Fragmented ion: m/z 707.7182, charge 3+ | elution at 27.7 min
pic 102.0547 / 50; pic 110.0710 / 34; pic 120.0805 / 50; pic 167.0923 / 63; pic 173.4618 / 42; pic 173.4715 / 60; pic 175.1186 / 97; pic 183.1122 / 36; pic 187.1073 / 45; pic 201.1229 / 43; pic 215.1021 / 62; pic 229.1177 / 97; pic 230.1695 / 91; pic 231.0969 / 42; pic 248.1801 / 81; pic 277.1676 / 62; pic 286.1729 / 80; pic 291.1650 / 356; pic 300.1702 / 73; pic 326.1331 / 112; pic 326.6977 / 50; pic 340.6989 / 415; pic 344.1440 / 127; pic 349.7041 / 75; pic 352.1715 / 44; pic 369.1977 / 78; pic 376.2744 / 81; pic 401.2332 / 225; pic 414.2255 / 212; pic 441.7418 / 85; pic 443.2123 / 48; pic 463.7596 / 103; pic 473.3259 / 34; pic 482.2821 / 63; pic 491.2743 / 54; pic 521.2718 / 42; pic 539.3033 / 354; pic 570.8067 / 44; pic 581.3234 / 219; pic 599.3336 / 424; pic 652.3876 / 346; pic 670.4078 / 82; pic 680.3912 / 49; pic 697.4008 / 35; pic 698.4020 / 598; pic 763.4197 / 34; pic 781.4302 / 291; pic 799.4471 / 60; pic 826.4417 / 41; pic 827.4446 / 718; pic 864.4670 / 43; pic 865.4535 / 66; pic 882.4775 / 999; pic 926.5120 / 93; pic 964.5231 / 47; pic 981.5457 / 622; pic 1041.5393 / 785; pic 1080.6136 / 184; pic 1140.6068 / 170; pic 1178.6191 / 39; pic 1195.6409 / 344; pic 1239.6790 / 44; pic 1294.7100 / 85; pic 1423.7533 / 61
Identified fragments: y1+ +R = 175.1186; y2+ +H(cam) = 369.1977; y3+ +L = 482.2821; y4+ +G = 539.3033; y5+ +L = 652.3876; y5++ = 326.6977; y6+ +E = 781.4302; y7+ +T = 882.4775; y7++ = 441.7418; y8+ +V = 981.5457; y8++ = 491.2743; y9+ +V = 1080.6136; y10+ +D = 1195.6409; y11+ +V = 1294.7100; y12+ +E = 1423.7533; b2+ +(tmt)-GN = 401.2332; b4+ +PT = 599.3336; b5+ +V = 698.4020; b6+ +E = 827.4446; b7+ +V = 926.5120; b8+ +D = 1041.5393; b9+ +V = 1140.6068; b10+ +V = 1239.6790; y2-NH3+ = 352.1715; y6-H2O+ = 763.4197; y7-H2O+ = 864.4670; y7-NH3+ = 865.4535; y8-NH3+ = 964.5231; y10-NH3+ = 1178.6191; b4-H2O+ = 581.3234; b5-H2O+ = 680.3912; a5+ = 670.4078; a6+ = 799.4471; int. TV-H2O = 183.1122; int. VD-CO = 187.1073; int. TV = 201.1229; int. VD = 215.1021; int. VE = 229.1177; int. TE = 231.0969; int. EVD-H2O = 326.1331; int. EVD = 344.1440; int. VEVD = 443.2123; imm E = 102.0547; imm H = 110.0710; cleaved tag = 230.1695
Sequence: (tmt)-GNPTVEVDVVTELGLH(cam)R
Match confidence: highly likely
Other contenders: none close
PTMs: a TMT 6/10/11-plex tag on the N-terminus and carbamidomethylation on H16 | Intensity explained: 81% | Cleavages seen: 14 of 16 | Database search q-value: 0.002 | Source protein: Enolase (CTHT_0067300, G0SGR6) | Measured neutral mass: 2120.133 Da | Residues whose order the peaks leave open: G1-N2, P3-T4

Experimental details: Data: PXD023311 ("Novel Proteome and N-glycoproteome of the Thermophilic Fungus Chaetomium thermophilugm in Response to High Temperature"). Sample species: Thermochaetoides thermophila. Sample details: strain: CGMCC 3.17990; material: mycelium; medium: CCM medium; time: 3 days growth; temperature: 30, 50 and 55 °C mixed in one TMT set; fraction: 14. Protease: trypsin. The measurements used Q Exactive Plus as the mass spectrometer and HCD for fragmentation.